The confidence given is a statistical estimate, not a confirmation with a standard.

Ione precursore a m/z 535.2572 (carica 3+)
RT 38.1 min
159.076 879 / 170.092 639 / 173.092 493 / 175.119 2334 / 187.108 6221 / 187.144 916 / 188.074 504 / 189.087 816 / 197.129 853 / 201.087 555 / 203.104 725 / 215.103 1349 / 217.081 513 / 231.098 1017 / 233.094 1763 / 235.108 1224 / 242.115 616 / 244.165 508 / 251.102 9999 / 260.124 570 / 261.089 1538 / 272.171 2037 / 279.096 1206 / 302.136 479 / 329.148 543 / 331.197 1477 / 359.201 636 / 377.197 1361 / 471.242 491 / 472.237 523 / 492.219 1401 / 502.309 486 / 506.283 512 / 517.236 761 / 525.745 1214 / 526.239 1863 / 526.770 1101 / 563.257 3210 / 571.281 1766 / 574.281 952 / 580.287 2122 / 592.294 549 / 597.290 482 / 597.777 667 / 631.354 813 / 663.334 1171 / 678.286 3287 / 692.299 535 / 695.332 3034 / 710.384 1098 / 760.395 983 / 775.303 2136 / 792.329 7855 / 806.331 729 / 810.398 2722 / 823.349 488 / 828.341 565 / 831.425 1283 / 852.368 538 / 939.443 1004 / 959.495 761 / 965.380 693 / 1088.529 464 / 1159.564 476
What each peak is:
175.119	y1 +R
502.309	y4 +QAK
631.354	y5 +E
760.395	y6 +E
831.425	y7 +A
959.495	y8 +Q
1088.529	y9 +E
1159.564	y10 +A
580.287	y10^2
695.332	y12^2 +TE
215.103	b2 +DV
471.242	y8-H2O^2
571.281	y10-H2O^2
187.108	a2
302.136	int. TEA
Rank 1: DVTEAEQAEEQAKR
Conf.: high
Modified residues: none | Calculated monoisotopic mass: 1602.7485 Da | Bonds covered: 9 of 13 | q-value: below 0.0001 | Observed mass: 1602.750 Da | Residues whose order the peaks leave open: D1-V2, T3-E4, Q11-K13
Further peaks fit a co-eluting peptide: DYNDADMAR (2+, m/z 535.71): b2 279.096, y3 377.197, y4 492.219, y5 563.257, y6 678.286, y7 792.329

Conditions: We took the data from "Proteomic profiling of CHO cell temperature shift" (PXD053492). The sample analysed here came from Cricetulus griseus. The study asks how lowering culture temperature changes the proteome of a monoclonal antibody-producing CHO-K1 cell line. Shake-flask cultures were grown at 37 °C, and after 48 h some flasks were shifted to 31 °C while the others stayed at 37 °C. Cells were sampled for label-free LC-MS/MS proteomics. The sample: strain: CHO-K1 (monoclonal antibody producing); material: cells; medium: SFM-II; treatment: 37 °C (no shift). Protein digestion was performed with trypsin. Measured on Orbitrap Eclipse (HCD).